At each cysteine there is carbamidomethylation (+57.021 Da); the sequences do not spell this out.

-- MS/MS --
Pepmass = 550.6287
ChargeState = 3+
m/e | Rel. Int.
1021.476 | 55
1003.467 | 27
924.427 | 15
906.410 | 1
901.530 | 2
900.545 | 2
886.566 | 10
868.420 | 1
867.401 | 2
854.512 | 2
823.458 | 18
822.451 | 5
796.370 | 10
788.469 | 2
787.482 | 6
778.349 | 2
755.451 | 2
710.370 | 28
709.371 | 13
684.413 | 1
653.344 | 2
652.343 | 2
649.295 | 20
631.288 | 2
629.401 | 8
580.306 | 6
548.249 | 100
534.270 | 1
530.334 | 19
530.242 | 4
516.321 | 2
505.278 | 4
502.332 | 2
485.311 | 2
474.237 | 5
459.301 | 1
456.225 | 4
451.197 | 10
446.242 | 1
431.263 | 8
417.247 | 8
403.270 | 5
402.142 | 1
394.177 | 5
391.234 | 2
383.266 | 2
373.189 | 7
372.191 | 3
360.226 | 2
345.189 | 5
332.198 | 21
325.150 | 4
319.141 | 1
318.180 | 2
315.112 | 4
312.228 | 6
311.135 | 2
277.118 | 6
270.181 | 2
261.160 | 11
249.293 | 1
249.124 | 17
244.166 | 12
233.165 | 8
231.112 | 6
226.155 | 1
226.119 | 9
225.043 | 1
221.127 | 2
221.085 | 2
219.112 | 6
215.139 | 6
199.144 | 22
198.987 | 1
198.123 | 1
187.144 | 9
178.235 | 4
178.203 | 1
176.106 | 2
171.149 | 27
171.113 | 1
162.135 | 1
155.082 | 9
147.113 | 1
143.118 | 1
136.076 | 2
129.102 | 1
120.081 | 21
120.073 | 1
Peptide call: VVLFAVPGAFTPGCSK
Conf.: confident, 99%
PTMs: only the fixed ones
Chemical formula: C77H120N18O20S
Theoretical neutral mass: 1648.8647 Da
Share of listed intensity explained: 71%
Identified fragments: 147.113 -> y1, 394.177 -> y3, 451.197 -> y4, 548.249 -> y5, 649.295 -> y6, 325.150 -> y6^2, 796.370 -> y7, 867.401 -> y8, 924.427 -> y9, 1021.476 -> y10, 199.144 -> b2, 312.228 -> b3, 459.301 -> b4, 530.334 -> b5, 629.401 -> b6, 854.512 -> b9, 129.102 -> y1-18, 530.242 -> y5-18, 631.288 -> y6-18, 778.349 -> y7-18, 906.410 -> y9-18, 1003.467 -> y10-18, 171.149 -> a2, 143.118 -> int AV-28, 155.082 -> int PG, 171.113 -> int AV, 219.112 -> int FA, 221.127 -> int FT-28, 226.119 -> int PGA, 231.112 -> int FT-18, 233.165 -> int LF-28, 249.124 -> int FT, 261.160 -> int LF, 315.112 -> int PGC, 318.180 -> int FAV, 332.198 -> int LFA, 360.226 -> int VLF, 373.189 -> int PGAF, 402.142 -> int PGCS, 431.263 -> int VLFA, 474.237 -> int PGAFT, 120.081 -> imm(F)

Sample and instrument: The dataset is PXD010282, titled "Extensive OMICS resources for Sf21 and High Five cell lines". The study covers Spodoptera frugiperda and Trichoplusia ni. Recorded for this sample: strain: High Five; material: cells; extract: tryptic peptides, high pH reversed-phase prefractionated; method: MaxQuant Andromeda peak list, HCD FTMS. Protease for the digest: trypsin. Fragment m/z values are singly charged equivalents where a charge could be assigned, and as recorded otherwise.